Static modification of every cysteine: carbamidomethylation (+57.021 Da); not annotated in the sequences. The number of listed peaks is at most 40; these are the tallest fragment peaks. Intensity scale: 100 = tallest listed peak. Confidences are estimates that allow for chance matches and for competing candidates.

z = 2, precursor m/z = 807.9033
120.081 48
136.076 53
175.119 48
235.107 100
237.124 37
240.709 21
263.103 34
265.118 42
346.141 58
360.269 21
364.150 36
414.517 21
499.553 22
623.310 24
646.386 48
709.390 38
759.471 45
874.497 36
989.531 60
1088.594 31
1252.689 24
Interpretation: DFTYVDDIVSSVVR
Probability: 0.99
Modifications: none | Precursor error: -1.0 ppm | Matched intensity: 80% | Cleavages seen: 8 of 13 | Order not fixed by the main ion series: D1-F2, V9-V13
Peaks accounted for:
120.08 → imm F
136.08 → imm Y
175.12 → y1
235.11 → a2
237.12 → TY-CO internal
263.10 → b2
265.12 → TY internal
346.14 → b3-H2O
364.15 → b3
646.39 → y6
759.47 → y7
874.50 → y8
989.53 → y9
1088.59 → y10

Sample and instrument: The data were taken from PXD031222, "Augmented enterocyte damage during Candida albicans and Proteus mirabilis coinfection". Species listed for the study: Candida albicans and Proteus mirabilis HI4320. Experimental condition: strain: HI4320; medium: KBM cell culture medium; treatment: none (unconditioned medium); time: 5 h. Proteins were digested with trypsin. Instrument | Q Exactive HF.